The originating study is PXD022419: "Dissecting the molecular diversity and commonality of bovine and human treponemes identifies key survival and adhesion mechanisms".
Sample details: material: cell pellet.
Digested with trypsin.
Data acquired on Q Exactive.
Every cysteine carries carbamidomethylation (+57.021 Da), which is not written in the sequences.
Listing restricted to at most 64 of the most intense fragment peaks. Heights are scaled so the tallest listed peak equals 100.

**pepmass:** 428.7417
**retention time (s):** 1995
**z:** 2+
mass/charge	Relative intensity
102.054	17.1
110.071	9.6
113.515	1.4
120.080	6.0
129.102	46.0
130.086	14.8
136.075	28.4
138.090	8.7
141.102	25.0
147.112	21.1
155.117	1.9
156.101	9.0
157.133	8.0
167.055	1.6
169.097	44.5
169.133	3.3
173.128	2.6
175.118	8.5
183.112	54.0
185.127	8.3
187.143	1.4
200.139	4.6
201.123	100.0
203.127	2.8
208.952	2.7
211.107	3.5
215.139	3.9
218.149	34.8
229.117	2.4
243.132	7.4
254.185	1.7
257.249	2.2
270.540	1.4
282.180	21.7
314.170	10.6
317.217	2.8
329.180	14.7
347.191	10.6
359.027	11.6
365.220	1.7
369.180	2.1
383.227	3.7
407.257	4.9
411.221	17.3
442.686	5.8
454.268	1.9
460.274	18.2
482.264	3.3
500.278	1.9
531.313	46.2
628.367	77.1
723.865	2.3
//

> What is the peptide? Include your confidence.
EVPALEAK (confidence 99%)

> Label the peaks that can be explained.
a2 201.123, y6 628.367, y5 531.313, y1-H2O 129.102, int PA 169.097, y2 218.149, int PA-CO 141.102, int PAL 282.180, y1 147.112, y4 460.274, int PALE 411.221, a1 102.054, y1-NH3 130.086, y3-H2O 329.180, int ALE 314.170, y3 347.191, int AL 185.127, int AL-CO 157.133, int LE 243.132, y2-H2O 200.139, int LE-CO 215.139, b2-H2O 211.107, b2 229.117

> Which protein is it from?
DNA repair protein RecN (HMPREF9195_01881, A0AA87NKW4, Treponema medium), residues 349 to 356.